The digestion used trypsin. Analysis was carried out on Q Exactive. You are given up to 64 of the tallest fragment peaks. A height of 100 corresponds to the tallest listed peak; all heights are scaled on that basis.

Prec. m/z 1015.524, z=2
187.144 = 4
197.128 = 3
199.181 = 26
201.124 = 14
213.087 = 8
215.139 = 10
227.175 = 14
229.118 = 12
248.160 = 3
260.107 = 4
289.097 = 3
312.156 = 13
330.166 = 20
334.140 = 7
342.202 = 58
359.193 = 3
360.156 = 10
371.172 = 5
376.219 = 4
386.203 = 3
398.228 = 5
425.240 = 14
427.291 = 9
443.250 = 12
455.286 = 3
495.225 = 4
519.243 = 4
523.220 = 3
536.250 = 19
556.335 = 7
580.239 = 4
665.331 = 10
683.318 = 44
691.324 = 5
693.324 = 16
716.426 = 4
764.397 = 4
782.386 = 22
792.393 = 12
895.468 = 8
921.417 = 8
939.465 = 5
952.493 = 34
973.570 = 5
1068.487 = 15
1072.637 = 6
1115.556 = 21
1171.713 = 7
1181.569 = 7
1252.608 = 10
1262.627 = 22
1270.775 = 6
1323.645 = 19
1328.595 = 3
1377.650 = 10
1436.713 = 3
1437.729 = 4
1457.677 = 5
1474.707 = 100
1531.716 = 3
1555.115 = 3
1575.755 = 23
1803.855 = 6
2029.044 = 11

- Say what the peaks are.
  y2 +TK at 248.160, y3 +Q at 376.219, y4 +C[Carbamidomethyl] at 536.250, y5 +F at 683.318, y6 +V at 782.386, y7 +L at 895.468, y8 +G at 952.493, y9 +Y at 1115.556, y10 +F at 1262.627, y11 +D at 1377.650, y12 +P at 1474.707, y13 +T at 1575.755, y15 +DI at 1803.855, b2 +LI at 227.175, b3 +D at 342.202, b4 +I at 455.286, b5 +T at 556.335, y3-NH3 at 359.193, y12-NH3 at 1457.677, a2 at 199.181, a4 at 427.291, int IT-CO at 187.144, int IT-H2O at 197.128, int ID-CO at 201.124, int PD at 213.087, int IT at 215.139, int ID at 229.118, int C[Carbamidomethyl]Q at 289.097, int DIT-H2O at 312.156, int DIT at 330.166, int PDF at 360.156, int IDIT at 443.250, int PDFY at 523.220, int PDFYG at 580.239, int PDFYGL at 693.324

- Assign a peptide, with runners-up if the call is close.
  LIDITPDFYGLVFC[Carbamidomethyl]QTK
Estimated confidence: 99%
Probable co-eluting peptide: EGFMQIAAIFTETADQEK (2+, m/z 1014.98): b3 at 334.140, y4 at 519.243, y6 at 691.324, y8 at 921.417, y9 at 1068.487, y10 at 1181.569, y11 at 1252.608, y12 at 1323.645